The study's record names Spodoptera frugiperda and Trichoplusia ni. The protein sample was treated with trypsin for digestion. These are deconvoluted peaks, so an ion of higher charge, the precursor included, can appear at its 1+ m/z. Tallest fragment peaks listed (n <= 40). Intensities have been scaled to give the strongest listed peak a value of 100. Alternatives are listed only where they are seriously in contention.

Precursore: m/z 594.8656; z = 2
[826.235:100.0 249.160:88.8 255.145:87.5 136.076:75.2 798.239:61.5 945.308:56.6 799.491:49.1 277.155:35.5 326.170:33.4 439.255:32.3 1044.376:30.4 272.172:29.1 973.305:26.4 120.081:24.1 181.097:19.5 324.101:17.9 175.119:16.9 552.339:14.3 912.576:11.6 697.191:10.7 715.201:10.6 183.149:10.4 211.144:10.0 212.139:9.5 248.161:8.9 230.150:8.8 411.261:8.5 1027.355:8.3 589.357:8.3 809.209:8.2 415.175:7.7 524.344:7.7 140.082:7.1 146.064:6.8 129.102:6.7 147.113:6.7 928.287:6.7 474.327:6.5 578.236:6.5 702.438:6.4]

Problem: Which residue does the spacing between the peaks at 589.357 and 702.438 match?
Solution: The gap amounts to 113.081; the matching residue is leucine or isoleucine (L/I) at residue mass 113.084.

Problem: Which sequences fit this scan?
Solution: YILPLDLITK, 99%

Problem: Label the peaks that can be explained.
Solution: a2 = 249.16, imm Y = 136.08, y7 = 799.49, b2 = 277.16, int PLD = 326.17, int LPLD = 439.26, int PLDLI = 552.34, y8 = 912.58, y2 = 248.16, y2-H2O = 230.15, y5 = 589.36, y1-H2O = 129.10, y1 = 147.11, y4 = 474.33, y6 = 702.44